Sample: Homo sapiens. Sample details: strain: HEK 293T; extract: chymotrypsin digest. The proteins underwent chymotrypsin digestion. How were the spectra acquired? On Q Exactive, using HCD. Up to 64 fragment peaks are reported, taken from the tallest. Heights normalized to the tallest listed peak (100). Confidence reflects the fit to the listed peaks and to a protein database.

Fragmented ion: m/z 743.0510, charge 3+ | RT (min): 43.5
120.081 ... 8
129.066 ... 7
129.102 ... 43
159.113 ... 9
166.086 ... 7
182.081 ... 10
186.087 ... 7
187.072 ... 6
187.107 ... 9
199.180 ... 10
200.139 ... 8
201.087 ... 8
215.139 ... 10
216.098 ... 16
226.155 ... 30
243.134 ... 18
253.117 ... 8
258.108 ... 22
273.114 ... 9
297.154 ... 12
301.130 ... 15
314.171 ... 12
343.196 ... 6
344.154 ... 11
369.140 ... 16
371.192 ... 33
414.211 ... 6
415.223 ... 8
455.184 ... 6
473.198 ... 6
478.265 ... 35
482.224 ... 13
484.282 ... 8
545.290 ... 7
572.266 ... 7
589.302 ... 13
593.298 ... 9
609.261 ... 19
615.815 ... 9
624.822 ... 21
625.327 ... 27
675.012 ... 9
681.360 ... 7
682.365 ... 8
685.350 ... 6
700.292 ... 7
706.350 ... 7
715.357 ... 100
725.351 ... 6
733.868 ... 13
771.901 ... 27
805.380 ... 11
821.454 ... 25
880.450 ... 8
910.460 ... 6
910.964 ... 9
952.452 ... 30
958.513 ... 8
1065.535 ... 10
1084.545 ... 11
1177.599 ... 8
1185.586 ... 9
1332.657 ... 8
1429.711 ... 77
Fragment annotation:
- y1, 182.08
- y2, 253.12
- y4, 478.27
- y7, 821.45
- y8, 958.51
- y12, 1332.66
- y13, 1429.71
- y13(2+), 715.36
- y14(2+), 771.90
- b2, 187.11
- b6, 572.27
- b7, 685.35
- y13-H2O(2+), 706.35
- b3-H2O, 297.15
- a2, 159.11
- internal GAE, 258.11
- internal AEI, 314.17
- internal SQGA, 344.15
- internal GAEI, 371.19
- internal PSGTEH, 609.26
- F immonium, 120.08
First choice: VSQGAEIIPSGTEHPVFPKAY
Certainty: secure, 99%
Modifications: none | Molecular formula: C102H155N25O31 | Precursor mass error: -0.4 ppm | Matched intensity: 47% | Cleavages seen: 10 of 20 | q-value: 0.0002 | Precursor neutral mass: 2226.131 Da | Stretches of unproven order: V1-S2, Q3-E6, S10-E13, P15-F17, P18-K19